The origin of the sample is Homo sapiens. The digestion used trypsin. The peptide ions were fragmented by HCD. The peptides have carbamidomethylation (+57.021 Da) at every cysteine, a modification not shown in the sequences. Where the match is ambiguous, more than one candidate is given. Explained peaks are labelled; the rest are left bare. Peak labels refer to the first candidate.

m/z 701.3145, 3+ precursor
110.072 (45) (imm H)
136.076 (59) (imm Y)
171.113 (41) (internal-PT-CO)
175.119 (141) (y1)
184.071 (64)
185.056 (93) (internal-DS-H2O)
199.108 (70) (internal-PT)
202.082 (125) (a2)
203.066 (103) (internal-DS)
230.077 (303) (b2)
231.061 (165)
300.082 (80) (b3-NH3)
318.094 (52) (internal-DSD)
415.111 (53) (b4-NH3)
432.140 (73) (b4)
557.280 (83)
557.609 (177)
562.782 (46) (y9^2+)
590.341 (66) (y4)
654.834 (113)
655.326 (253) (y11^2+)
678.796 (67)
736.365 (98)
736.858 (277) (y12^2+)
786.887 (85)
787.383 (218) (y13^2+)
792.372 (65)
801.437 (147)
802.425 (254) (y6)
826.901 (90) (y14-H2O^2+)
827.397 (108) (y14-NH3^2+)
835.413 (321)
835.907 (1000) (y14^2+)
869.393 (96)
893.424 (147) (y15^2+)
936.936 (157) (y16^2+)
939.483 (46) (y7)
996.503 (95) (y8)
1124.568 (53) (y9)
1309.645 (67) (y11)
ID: NDSDPTYGQQGHPN[+0.9840]TWKR
Estimated confidence: confident, 99%
Elemental formula: C89H128N28O32 | Monoisotopic mass: 2100.9249 Da | Precursor mass error: -1.6 ppm | Matched intensity: 74% | Backbone bonds with an ion: 12 of 17 | Organism: Homo sapiens | Neutral mass: 2100.922 Da | Residues the ladder does not order: N1-D2, G8-Q9, P13-N14, T15-K17